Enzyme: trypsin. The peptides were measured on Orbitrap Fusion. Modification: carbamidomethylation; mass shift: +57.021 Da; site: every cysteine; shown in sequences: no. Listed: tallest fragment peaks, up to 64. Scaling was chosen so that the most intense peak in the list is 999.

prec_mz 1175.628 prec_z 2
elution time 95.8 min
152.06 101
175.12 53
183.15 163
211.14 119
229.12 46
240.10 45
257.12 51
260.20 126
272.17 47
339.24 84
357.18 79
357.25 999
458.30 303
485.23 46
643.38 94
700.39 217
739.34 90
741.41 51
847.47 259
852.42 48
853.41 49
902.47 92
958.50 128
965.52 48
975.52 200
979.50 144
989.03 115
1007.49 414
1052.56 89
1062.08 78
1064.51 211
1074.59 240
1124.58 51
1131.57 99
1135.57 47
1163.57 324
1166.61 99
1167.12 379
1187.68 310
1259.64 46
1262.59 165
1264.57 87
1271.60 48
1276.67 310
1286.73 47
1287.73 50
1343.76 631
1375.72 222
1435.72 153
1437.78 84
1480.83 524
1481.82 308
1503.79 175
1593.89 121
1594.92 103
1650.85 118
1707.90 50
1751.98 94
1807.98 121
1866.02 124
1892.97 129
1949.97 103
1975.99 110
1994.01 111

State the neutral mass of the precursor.
Mass (neutral) 2349.241 Da, computed as (m/z − 1.00728) × 2.

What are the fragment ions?
357.25 (y3), 1343.76 (y13), 1480.83 (y14), 1007.49 (b9), 1167.12 (p-NH3(2+)), 1163.57 (b11), 1187.68 (y11), 1276.67 (b12), 458.30 (y4), 847.47 (y8), 1074.59 (y10), 1375.72 (b13), 700.39 (y7), 1064.51 (b10), 975.52 (y9), 1503.79 (b14), 183.15 (PL-CO internal), 979.50 (a9), 1892.97 (b18), 958.50 (y9-NH3), 260.20 (y2), 1866.02 (y18), 1593.89 (y15), 211.14 (PL internal), 1650.85 (b15), 989.03 (y19-NH3(2+)), 1994.01 (b19), 1975.99 (b19-H2O), 1166.61 (p-H2O(2+)), 643.38 (y6), 1751.98 (y17), 739.34 (b7-H2O), 1052.56 (y20-H2O(2+)), 339.24 (y3-H2O), 357.18 (b3), 257.12 (QQ internal), 1707.90 (b16), 1287.73 (y12 M+1), 853.41 (b8-NH3), 852.42 (b8-H2O), 1286.73 (y12), 229.12 (b2), 485.23 (b4), 1259.64 (b12-NH3)

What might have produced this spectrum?
VEQQNGTLHGVIVQFGGQTPLK
Chance of being right: 0.99

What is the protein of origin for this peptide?
Carbamoyl phosphate synthase large chain (carB, Q5LUX9, Ruegeria pomeroyi), residues 658 to 679.

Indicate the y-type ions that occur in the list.
y2, y3, y4, y6, y7, y8, y9, y10, y11, y12, y13, y14, y15, y17 and y18.